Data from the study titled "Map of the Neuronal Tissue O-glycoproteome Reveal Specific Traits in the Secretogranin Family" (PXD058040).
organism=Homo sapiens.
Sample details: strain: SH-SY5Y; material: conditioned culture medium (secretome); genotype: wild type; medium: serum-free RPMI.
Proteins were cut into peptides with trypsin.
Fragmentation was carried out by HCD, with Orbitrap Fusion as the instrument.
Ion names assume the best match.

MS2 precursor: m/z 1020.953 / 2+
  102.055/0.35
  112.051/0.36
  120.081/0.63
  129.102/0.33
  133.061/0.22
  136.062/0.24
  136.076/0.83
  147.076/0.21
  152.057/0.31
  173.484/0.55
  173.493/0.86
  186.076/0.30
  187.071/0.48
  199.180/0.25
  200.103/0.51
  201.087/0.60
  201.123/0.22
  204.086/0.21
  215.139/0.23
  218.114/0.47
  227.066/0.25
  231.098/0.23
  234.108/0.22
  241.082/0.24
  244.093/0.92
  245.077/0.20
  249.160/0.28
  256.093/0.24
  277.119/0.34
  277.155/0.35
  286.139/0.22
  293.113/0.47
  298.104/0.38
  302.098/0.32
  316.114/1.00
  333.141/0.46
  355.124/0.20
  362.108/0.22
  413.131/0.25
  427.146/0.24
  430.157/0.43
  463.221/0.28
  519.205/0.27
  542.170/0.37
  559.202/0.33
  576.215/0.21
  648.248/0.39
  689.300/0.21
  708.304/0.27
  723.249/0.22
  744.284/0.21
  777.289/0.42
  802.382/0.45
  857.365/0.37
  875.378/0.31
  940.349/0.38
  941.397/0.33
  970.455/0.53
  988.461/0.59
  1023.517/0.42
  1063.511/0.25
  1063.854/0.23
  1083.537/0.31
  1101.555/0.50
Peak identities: {"immonium E": 102.055, "immonium Y": 136.076, "a2": 199.180, "y2-H2O": 200.103, "y2-NH3": 201.087, "y2": 218.114, "internal-GED": 302.098, "y3-NH3": 316.114, "y3": 333.141, "internal-GEDQ": 430.157, "y5": 519.205, "y6": 648.248, "y7": 777.289, "b7": 802.382, "y8": 940.349, "b8-H2O": 970.455, "b8": 988.461, "b9-H2O": 1083.537, "b9": 1101.555}
Best candidate: LLTETEDWLYEEGEDQA, 99%
Modifications: none | Elemental formula: C89H129N19O36 | Monoisotopic mass: 2039.8848 Da | Explained intensity: 39% | Backbone bonds with an ion: 8 of 16 | Protein: Heat shock protein 105 kDa (HSPH1, Q92598) | Organism: Homo sapiens | Neutral mass: 2039.891 Da | Residues the ladder does not order: L1-D7, G13-E14, Q16-A17